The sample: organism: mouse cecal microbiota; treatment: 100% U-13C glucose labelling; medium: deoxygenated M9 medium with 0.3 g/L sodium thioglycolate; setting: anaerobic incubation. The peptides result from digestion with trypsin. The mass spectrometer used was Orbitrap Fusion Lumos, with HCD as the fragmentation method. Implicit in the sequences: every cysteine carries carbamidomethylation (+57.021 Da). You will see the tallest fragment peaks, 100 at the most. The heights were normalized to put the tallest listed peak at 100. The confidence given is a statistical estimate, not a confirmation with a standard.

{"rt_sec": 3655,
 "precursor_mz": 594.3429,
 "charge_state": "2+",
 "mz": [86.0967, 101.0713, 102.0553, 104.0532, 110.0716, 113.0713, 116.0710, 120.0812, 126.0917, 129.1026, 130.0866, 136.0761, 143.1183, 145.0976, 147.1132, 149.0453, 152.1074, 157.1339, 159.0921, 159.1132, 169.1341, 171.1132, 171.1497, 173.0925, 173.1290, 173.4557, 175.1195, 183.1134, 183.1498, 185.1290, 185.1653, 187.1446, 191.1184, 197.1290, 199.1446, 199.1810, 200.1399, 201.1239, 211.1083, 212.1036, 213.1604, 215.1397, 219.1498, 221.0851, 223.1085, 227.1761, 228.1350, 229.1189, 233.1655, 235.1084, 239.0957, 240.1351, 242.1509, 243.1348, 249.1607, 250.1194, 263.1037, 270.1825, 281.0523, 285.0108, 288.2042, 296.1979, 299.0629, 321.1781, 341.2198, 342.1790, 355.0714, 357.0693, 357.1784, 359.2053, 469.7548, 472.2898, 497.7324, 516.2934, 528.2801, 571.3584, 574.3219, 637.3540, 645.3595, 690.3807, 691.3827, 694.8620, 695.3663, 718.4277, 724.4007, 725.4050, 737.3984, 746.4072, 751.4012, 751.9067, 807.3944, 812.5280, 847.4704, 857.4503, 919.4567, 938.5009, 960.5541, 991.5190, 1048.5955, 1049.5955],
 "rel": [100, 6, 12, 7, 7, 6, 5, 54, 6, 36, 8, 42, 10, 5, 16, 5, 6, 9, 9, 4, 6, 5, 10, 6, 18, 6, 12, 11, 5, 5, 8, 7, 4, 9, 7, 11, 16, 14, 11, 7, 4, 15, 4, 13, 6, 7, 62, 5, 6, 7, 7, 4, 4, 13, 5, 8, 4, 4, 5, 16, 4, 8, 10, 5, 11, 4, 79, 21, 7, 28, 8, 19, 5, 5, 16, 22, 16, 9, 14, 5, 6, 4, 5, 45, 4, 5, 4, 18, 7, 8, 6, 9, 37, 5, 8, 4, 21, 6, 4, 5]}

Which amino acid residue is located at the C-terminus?
That is arginine (R).

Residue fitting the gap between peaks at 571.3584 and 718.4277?
Peak-to-peak difference 147.0693; matches phenylalanine (F), residue mass 147.0684.

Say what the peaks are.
{"y1 +R": 175.1195, "y3 +PS": 359.2053, "y4 +I": 472.2898, "y5 +V": 571.3584, "y6 +F": 718.4277, "y7 +E": 847.4704, "y8 +I": 960.5541, "b2 +IN": 228.1350, "b3 +I": 341.2198, "y3-NH3": 342.1790, "b2-NH3": 211.1083, "a2": 200.1399, "int(NIE)": 357.1784, "imm L/I": 86.0967, "imm E": 102.0553, "imm F": 120.0812}

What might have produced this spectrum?
INIEFVIPSR, 99%
Probably mixed in: NSKEFLEALTAGAGLEK/3 at m/z 593.32, with y1 147.1132, y6 574.3219, y7 645.3595, y8 746.4072, b8 919.4567